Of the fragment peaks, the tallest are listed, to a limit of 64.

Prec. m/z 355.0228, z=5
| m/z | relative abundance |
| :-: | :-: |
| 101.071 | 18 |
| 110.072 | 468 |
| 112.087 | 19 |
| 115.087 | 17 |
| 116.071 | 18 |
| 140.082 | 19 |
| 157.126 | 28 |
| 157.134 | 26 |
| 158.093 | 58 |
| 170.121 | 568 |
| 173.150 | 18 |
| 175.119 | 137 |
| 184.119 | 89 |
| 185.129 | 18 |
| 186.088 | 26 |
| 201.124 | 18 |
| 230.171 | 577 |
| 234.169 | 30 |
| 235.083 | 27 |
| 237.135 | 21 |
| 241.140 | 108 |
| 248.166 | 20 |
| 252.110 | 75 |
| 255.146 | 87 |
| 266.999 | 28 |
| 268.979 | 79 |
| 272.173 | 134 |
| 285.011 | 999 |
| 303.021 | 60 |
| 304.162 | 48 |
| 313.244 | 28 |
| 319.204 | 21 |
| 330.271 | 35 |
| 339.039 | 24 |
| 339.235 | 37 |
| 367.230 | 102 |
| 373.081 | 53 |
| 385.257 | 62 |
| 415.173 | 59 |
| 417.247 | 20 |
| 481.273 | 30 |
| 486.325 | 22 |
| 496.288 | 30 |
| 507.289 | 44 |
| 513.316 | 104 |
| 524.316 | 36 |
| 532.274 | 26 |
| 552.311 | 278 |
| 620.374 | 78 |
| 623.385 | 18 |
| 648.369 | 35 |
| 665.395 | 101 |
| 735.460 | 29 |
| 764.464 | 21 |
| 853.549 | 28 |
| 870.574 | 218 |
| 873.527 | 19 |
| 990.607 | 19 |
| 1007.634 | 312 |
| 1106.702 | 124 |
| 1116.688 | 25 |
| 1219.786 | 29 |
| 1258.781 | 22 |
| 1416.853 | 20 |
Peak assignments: 101.071 Q immonium, 110.072 H immonium, 112.087 R-17 immonium, 157.134 int(AL-28), 158.093 y1-17, 175.119 y1, 184.119 b1^2, 185.129 int(AL), 186.088 int(NA), 230.171 cleaved tag, 237.135 int(VH), 241.140 b2^2, 255.146 y2-17, 272.173 y2, 339.235 a1, 367.230 b1, 385.257 y3, 481.273 b2, 486.325 int(K[TMT6plex]Q), 496.288 y4-17, 513.316 y4, 524.316 a3, 552.311 b3, 623.385 int(HK[TMT6plex]Q), 648.369 b4-17, 665.395 b4, 764.464 b5, 853.549 y5-17, 870.574 y5, 990.607 y6-17, 1007.634 y6, 1106.702 y7, 1219.786 y8, 1258.781 b7
Candidate peptides:
1. [TMT6plex]-HNALVHK[TMT6plex]QLPR - confident, 99%
Theoretical neutral mass: 1770.0783 Da
Backbone bonds with an ion: 10 of 10
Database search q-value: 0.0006
Protein match: Ras-responsive element-binding protein 1 (RREB1, Q92766)
Observed mass: 1770.078 Da
Order not shown by the fragments: none

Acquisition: The sample comes from Homo sapiens. Recorded for this sample: strain: iPSC line with NKX2-1 GFP and SFTPC tdTomato reporters; material: iPSC-derived alveolar epithelial type 2 cells; genotype: doxycycline-inducible KRAS G12D in AAVS1; extract: whole proteome; tmt mix: doxycycline vs vehicle. Proteolysis was carried out with trypsin. Instrument used: Q Exactive HF-X. Multiply charged fragments may be listed at their singly charged m/z, since the data were charge-deconvoluted.